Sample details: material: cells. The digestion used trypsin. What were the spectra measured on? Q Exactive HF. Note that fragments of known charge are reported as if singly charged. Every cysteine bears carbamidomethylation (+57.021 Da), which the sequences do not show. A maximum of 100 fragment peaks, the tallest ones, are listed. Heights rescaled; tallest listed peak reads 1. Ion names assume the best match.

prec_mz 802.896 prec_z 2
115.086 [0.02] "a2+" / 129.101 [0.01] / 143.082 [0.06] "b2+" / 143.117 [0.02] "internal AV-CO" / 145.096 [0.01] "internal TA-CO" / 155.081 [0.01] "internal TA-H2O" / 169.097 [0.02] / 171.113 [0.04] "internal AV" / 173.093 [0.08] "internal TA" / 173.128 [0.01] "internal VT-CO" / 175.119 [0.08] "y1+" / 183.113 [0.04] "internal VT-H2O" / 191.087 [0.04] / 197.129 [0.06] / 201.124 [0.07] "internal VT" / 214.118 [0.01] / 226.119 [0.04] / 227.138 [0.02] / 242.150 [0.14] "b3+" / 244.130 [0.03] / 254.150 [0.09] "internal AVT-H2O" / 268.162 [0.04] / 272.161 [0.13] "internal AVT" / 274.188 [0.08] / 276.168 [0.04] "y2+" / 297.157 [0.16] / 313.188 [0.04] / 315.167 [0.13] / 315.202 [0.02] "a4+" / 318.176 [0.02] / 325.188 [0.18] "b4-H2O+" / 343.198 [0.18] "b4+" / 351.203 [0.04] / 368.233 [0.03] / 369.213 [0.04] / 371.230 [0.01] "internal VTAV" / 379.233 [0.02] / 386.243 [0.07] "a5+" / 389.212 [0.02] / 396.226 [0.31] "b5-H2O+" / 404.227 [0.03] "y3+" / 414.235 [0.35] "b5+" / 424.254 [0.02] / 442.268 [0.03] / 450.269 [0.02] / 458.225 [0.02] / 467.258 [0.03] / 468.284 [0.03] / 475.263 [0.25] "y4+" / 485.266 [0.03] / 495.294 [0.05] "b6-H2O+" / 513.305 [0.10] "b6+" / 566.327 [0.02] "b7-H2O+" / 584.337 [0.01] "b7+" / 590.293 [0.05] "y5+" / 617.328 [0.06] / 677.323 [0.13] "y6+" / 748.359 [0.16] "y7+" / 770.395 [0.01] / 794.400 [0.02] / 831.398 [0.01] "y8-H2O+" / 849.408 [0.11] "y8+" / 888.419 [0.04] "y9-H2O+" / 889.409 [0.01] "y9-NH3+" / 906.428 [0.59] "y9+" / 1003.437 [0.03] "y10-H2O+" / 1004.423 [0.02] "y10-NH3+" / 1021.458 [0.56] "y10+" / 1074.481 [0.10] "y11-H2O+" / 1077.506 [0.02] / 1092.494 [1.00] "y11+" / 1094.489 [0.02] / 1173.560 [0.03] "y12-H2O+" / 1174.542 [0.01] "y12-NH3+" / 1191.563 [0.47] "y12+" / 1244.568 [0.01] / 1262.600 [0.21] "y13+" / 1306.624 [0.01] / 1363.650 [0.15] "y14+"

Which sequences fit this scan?
1. AAVTAVADGTASDAQTR (confidence 99%)

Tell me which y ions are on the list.
y1, y2, y3, y4, y5, y6, y7, y8, y9, y10, y11, y12, y13 and y14.

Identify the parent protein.
Secreted protein (SRIMR7_41465, A0ABY3ZEQ9), residues 64 to 80.

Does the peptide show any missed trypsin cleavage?
Missed cleavages: none.

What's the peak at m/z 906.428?
That peak, m/z 906.428, is y9+: the last 9 residues (GTASDAQTR), charge 1+.